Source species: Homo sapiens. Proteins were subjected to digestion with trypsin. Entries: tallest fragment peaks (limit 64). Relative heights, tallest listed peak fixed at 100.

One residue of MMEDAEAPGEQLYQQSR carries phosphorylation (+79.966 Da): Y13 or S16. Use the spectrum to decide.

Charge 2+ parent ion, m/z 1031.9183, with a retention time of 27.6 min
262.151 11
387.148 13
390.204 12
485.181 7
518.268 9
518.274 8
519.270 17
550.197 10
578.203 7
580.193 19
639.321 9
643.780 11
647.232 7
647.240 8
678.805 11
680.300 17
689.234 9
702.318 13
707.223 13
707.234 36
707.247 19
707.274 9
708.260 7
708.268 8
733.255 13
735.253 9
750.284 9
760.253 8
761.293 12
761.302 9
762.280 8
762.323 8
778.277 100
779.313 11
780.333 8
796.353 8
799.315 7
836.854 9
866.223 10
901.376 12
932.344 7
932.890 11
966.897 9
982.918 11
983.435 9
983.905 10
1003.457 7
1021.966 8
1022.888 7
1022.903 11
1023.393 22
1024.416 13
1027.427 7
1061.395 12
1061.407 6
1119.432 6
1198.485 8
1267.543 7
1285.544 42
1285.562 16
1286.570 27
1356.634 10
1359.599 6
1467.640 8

The modification is located at Y13, i.e. MMEDAEAPGEQLY[Phospho]QQSR. On the basis of y2 at 262.151, y3 at 390.204 and y4 at 518.268, the site that fits is Y13, not S16.

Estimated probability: 99%
Fragment matches: 262.151 (y2) | 390.204 (y3) | 518.268 (y4) | 761.302 (y5) | 1285.562 (y10) | 678.805 (y11^2) | 578.203 (b5) | 707.234 (b6) | 778.277 (b7) | 932.344 (b9) | 1061.395 (b10) | 1267.543 (y10-H2O) | 1467.640 (y12-H2O) | 689.234 (b6-H2O) | 760.253 (b7-H2O) | 750.284 (a7) | 982.918 (precursor-H3PO4^2) | 1022.903 (precursor-H2O^2) | 1023.393 (precursor-NH3^2) | 485.181 (internal-QLY[Phospho])